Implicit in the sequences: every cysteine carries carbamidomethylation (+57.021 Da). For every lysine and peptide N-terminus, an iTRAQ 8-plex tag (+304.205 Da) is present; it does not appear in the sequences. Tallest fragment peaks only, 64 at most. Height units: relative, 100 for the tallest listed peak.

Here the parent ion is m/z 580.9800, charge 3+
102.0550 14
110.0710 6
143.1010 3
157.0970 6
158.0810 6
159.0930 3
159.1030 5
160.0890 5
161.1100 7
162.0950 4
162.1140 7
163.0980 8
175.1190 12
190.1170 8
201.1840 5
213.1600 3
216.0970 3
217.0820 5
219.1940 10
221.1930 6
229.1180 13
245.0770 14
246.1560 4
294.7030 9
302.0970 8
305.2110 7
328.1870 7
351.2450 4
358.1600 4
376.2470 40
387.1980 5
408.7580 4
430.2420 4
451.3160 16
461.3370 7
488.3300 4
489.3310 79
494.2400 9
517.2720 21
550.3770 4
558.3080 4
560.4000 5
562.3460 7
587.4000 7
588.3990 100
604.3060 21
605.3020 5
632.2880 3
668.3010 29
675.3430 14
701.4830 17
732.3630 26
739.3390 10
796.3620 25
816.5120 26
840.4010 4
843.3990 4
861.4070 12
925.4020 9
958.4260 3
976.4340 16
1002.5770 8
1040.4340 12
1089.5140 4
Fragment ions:
mz,ion
175.1190,y1
246.1560,y2
494.2400,y4
668.3010,y6
739.3390,y7
796.3620,y8
925.4020,y9
1040.4340,y10
376.2470,b1
489.3310,b2
588.3990,b3
701.4830,b4
816.5120,b5
1002.5770,b7
430.2420,y4-64
517.2720,y5-64
604.3060,y6-64
675.3430,y7-64
732.3630,y8-64
861.4070,y9-64
976.4340,y10-64
1089.5140,y11-64
461.3370,a2
560.4000,a3
213.1600,int(IV)
216.0970,int(GAS)
217.0820,int(DE-28)
229.1180,int(ID)
245.0770,int(DE)
302.0970,int(DEG)
328.1870,int(VID)
358.1600,int(IDE)
102.0550,immonium E
305.2110,intact tag
Ranking:
1) AIVIDEGASSTM(+15.99)AR: good
PTMs: oxidation on M12 | Molecular formula: C65[13C]7H125N20[15N]O26S | Theoretical neutral mass: 1739.9031 Da | Precursor error: +8.7 ppm | Share of listed intensity explained: 77% | Bond coverage: 11 of 13 | Precursor neutral mass: 1739.918 Da | Order not fixed by the main ion series: T11-M12

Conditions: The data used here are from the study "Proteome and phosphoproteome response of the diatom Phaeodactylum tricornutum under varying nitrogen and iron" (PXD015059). The sample analysed here came from Phaeodactylum tricornutum. Sample details: material: cells. The proteins had been digested by trypsin. Instrument for these spectra: LTQ Orbitrap Velos.